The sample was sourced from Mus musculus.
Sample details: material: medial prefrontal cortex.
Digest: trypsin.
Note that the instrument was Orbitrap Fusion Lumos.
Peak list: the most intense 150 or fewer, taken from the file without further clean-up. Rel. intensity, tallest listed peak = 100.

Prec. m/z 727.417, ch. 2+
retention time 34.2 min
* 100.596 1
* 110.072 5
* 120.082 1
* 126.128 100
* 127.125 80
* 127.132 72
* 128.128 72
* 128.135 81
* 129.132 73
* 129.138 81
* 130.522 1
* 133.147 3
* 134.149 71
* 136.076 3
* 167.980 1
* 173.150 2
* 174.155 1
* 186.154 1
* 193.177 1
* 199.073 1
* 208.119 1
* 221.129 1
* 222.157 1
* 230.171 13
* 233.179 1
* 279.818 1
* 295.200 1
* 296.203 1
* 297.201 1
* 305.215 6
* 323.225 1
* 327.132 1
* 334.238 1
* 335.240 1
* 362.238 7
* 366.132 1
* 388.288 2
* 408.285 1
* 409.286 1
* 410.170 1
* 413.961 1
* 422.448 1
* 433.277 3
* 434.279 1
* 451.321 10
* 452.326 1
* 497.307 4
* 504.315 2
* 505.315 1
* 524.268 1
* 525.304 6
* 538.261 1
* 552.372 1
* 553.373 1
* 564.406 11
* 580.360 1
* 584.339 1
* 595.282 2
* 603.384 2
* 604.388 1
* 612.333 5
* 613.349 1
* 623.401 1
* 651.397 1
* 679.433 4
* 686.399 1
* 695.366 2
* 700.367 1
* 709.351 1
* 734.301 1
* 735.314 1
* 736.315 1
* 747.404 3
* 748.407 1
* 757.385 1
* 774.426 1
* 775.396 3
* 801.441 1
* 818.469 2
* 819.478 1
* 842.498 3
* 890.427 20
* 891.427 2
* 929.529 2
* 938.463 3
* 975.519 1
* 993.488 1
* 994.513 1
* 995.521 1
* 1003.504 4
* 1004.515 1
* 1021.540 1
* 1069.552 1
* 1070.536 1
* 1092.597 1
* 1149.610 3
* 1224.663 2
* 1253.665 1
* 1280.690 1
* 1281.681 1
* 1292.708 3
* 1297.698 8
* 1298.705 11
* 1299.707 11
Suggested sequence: [TMTpro]-GYSYDLK[TMTpro]
Confidence in the match: 99%
Not ruled out: none
Modified residues: a TMTpro tag on the N-terminus and a TMTpro tag on K7
Elemental formula: C55[13C]14H106N10[15N]4O19
Bond coverage: 6 of 6
Protein: Proteasome subunit beta type-5 (Psmb5, O55234)
Position in protein: 201-207
Species: Mus musculus
Neutral mass: 1452.819 Da
Annotated peaks: y_1 at 451.32 | y_2 at 564.41 | y_3 at 679.43 | y_4 at 842.50 | y_5 at 929.53 | y_6 at 1092.60 | b_1 at 362.24 | b_2 at 525.30 | b_3 at 612.33 | b_4 at 775.40 | b_5 at 890.43 | b_6 at 1003.50 | b_4-H2O at 757.39 | a_1 at 334.24 | a_2 at 497.31 | a_3 at 584.34 | a_4 at 747.40 | a_6 at 975.52 | int SYD at 366.13 | imm. Y at 136.08 | intact tag at 305.22 | tag reporter at 126.13 | tag reporter at 127.13 | tag reporter at 127.13 | tag reporter at 128.13 | tag reporter at 128.14 | tag reporter at 129.13 | tag reporter at 129.14 | tag reporter at 133.15 | tag reporter at 134.15 | y_1 iso1 at 452.33 | a_4 iso1 at 748.41 | b_5 iso1 at 891.43 | b_6 iso1 at 1004.52